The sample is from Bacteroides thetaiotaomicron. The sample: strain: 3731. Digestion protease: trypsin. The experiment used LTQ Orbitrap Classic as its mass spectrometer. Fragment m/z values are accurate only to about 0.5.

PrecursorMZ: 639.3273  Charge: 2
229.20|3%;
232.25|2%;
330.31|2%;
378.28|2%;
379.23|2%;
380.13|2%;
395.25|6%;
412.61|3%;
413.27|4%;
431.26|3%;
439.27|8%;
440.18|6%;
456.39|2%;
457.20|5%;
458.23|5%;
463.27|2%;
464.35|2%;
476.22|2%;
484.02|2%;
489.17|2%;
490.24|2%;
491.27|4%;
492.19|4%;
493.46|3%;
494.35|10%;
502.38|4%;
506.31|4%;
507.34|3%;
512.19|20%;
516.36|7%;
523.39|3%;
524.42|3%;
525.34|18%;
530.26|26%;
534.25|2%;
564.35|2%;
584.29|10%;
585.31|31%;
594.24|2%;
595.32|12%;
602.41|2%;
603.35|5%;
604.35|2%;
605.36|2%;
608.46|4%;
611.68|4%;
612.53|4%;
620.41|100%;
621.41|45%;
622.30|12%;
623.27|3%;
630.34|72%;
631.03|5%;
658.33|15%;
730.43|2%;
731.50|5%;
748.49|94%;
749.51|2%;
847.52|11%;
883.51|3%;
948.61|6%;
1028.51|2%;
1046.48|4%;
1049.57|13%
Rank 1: VETTVQPQYGR
Confidence: almost certain, 99%
Close rivals: nothing close
PTMs: none | Molecular formula: C55H88N16O19 | Calculated mass: 1276.6412 Da | Mass error: -0.9 ppm | Cleavages seen: 8 of 10 | Order not fixed by the main ion series: V1-E2, G10-R11
Identified fragments:
229.20|3% "b2";
232.25|2% "y2";
330.31|2% "b3";
378.28|2% "unknown";
379.23|2% "unknown";
380.13|2% "unknown";
395.25|6% "y3";
412.61|3% "unknown";
413.27|4% "b4-H2O";
431.26|3% "b4";
439.27|8% "unknown";
440.18|6% "unknown";
456.39|2% "unknown";
457.20|5% "unknown";
458.23|5% "unknown";
463.27|2% "unknown";
464.35|2% "unknown";
476.22|2% "unknown";
484.02|2% "unknown";
489.17|2% "unknown";
490.24|2% "unknown";
491.27|4% "unknown";
492.19|4% "unknown";
493.46|3% "unknown";
494.35|10% "unknown";
502.38|4% "a5";
506.31|4% "y4-NH3";
507.34|3% "unknown";
512.19|20% "b5-H2O";
516.36|7% "unknown";
523.39|3% "y4";
524.42|3% "unknown";
525.34|18% "y9^2+";
530.26|26% "b5";
534.25|2% "unknown";
564.35|2% "unknown";
584.29|10% "unknown";
585.31|31% "unknown";
594.24|2% "unknown";
595.32|12% "unknown";
602.41|2% "unknown";
603.35|5% "y5-NH3";
604.35|2% "y5-NH3 isotope";
605.36|2% "unknown";
608.46|4% "unknown";
611.68|4% "unknown";
612.53|4% "unknown";
620.41|100% "y5";
621.41|45% "y5 isotope";
622.30|12% "unknown";
623.27|3% "unknown";
630.34|72% "prec-H2O^2+";
631.03|5% "unknown";
658.33|15% "b6";
730.43|2% "unknown";
731.50|5% "unknown";
748.49|94% "y6";
749.51|2% "y6 isotope";
847.52|11% "y7";
883.51|3% "b8";
948.61|6% "y8";
1028.51|2% "b9-H2O";
1046.48|4% "b9";
1049.57|13% "y9"